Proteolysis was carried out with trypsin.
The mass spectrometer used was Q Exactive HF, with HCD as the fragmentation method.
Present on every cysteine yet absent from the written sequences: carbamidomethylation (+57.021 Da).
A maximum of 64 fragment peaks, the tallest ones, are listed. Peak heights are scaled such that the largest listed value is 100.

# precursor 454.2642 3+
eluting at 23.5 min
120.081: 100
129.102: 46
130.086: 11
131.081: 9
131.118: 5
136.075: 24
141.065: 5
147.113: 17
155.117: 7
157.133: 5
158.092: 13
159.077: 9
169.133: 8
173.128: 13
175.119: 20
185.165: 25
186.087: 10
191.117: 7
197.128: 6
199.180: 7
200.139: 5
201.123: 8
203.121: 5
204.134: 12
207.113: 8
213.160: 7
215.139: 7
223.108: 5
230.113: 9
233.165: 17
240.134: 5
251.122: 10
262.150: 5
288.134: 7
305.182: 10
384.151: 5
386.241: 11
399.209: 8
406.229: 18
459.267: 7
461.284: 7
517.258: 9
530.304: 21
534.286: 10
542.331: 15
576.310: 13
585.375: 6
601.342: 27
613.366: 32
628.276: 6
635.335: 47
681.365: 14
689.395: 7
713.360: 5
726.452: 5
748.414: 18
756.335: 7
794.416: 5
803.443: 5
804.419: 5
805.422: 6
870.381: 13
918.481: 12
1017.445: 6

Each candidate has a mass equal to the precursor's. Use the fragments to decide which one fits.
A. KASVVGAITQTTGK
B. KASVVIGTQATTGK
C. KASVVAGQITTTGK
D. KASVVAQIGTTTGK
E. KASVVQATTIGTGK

Which one? A, KASVVGAITQTTGK.

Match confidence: very high, 99%
Assignments:
| m/z | ion |
|---|---|
| 129.102 | y1-H2O |
| 130.086 | y1-NH3 |
| 147.113 | y1 |
| 200.139 | b2 |
| 204.134 | y2 |
| 305.182 | y3 |
| 386.241 | b4 |
| 406.229 | y4 |
| 517.258 | y5-NH3 |
| 534.286 | y5 |
| 542.331 | b6 |
| 585.375 | a7 |
| 613.366 | b7 |
| 635.335 | y6 |
| 726.452 | b8 |
| 748.414 | y7 |